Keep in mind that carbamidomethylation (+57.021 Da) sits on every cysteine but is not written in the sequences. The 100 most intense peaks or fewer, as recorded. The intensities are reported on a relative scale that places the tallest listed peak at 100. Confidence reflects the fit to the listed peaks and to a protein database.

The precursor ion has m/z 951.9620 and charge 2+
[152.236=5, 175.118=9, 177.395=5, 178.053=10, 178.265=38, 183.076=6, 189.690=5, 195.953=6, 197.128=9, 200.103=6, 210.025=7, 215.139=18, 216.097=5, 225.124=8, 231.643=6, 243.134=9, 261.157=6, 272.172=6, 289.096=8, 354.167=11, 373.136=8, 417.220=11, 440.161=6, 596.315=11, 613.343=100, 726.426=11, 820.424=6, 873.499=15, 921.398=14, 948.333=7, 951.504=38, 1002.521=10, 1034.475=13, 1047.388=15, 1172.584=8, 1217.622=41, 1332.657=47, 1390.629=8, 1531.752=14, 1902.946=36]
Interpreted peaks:
ion	m/z
y1	175.12
y4	417.22
y6	613.34
y7	726.43
y8	873.50
y11	1217.62
y12	1332.66
y14	1531.75
b2	243.13
y6-NH3	596.32
b2-H2O	225.12
b3-H2O	354.17
a2	215.14
PV internal	197.13
AQ internal	200.10
SQ internal	216.10
Suggested sequence: EIEAQDSQEFLPVAGNR
ID confidence: 0.99
Alternatives: none close
Mods: none
Monoisotopic mass: 1901.9119 Da
Precursor mass error: -1.3 ppm
Bond coverage: 9 of 16
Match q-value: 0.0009
Taxon: Mus musculus
Order taken from the database: E1-I2, A4-Q5, S7-E9, P12-V13, A14-N16

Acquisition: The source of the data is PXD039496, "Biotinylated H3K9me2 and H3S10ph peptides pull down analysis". The sample was obtained from Mus musculus. Mouse spermatogonial stem cells were differentiated in vitro for 48 h by co-culture with testicular somatic cells, and lysates were used for pull-down with biotinylated histone H3 peptides. Unmodified H3, H3K9me2 and H3S10ph peptide baits (three replicates each) were compared to identify modification-specific binding proteins. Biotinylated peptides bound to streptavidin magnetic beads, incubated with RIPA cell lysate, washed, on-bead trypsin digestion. Sample conditions: strain: EGFP-SSC cell line; material: spermatogonial stem cell lysate; treatment: H3K9me2 peptide bait; time: 48 h differentiation co-culture; extract: biotin-streptavidin peptide pull-down, on-bead digest. Protease for the digest: trypsin. Measured on Orbitrap Fusion Lumos. Note that fragments of known charge are reported as if singly charged.